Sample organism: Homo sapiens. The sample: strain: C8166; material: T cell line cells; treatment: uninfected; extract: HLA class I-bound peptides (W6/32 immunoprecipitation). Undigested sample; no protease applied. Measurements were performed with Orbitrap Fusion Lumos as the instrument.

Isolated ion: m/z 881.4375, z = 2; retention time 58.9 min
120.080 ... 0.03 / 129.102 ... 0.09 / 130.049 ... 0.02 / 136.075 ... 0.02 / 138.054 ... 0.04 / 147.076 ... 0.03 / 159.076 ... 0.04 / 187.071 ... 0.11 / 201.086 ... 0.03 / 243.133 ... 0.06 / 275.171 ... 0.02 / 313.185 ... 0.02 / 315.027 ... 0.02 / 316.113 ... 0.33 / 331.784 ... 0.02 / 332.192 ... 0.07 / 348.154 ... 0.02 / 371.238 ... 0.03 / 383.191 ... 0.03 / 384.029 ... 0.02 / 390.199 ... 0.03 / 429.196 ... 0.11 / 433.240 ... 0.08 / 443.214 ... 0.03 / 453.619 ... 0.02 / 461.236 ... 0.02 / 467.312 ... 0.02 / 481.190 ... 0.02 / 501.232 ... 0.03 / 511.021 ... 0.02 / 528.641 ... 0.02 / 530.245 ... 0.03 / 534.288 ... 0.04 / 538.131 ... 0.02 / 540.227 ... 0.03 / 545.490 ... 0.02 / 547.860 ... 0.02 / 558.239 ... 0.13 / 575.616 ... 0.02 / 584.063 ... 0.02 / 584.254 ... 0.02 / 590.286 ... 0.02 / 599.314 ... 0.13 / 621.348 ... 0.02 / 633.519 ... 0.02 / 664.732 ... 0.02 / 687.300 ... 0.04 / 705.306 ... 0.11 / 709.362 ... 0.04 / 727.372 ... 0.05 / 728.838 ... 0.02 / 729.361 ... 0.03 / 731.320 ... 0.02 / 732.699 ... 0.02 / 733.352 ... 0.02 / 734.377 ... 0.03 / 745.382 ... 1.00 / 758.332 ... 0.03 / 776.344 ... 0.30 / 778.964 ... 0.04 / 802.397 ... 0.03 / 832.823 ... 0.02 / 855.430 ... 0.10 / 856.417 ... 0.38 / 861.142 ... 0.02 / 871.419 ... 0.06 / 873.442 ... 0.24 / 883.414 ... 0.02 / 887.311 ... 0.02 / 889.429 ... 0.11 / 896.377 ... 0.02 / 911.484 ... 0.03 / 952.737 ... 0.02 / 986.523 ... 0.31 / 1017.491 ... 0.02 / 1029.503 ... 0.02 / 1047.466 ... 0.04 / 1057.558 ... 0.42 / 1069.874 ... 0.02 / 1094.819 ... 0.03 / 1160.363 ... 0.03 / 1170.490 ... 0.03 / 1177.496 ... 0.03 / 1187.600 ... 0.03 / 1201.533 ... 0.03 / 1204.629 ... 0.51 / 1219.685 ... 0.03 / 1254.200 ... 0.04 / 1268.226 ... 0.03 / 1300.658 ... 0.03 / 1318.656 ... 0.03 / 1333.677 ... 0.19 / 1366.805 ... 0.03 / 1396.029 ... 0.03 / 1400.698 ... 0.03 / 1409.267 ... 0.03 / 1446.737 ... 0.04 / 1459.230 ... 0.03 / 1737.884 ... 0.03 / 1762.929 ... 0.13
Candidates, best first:
- DAELEFAIQPNTTGKQ (0.99)
Modified residues: none
Molecular formula: C76H120N20O28
Monoisotopic mass: 1760.8581 Da
Precursor mass error: +1.3 ppm
Cleavages seen: 13 of 15
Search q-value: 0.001
Observed mass: 1760.860 Da
Order taken from the database: D1-A2, P10-N11
Ion assignments: immonium F = 120.080 | y1-NH3 = 130.049 | y1 = 147.076 | a2 = 159.076 | b2 = 187.071 | int(AE) = 201.086 | int(EL) = 243.133 | y2 = 275.171 | int(AIQ) = 313.185 | b3 = 316.113 | y3 = 332.192 | int(EFA) = 348.154 | int(LEF) = 390.199 | b4 = 429.196 | y4 = 433.240 | int(AELE) = 443.214 | int(LEFA) = 461.236 | a5 = 530.245 | y5 = 534.288 | b5-H2O = 540.227 | b5 = 558.239 | int(PNTTGK) = 599.314 | b6-H2O = 687.300 | b6 = 705.306 | y7-H2O = 727.372 | y7 = 745.382 | b7-H2O = 758.332 | b7 = 776.344 | y8-H2O = 855.430 | y8-NH3 = 856.417 | b8-H2O = 871.419 | y8 = 873.442 | b8 = 889.429 | y9 = 986.523 | b9 = 1017.491 | y10 = 1057.558 | y11-NH3 = 1187.600 | y11 = 1204.629 | y12 = 1333.677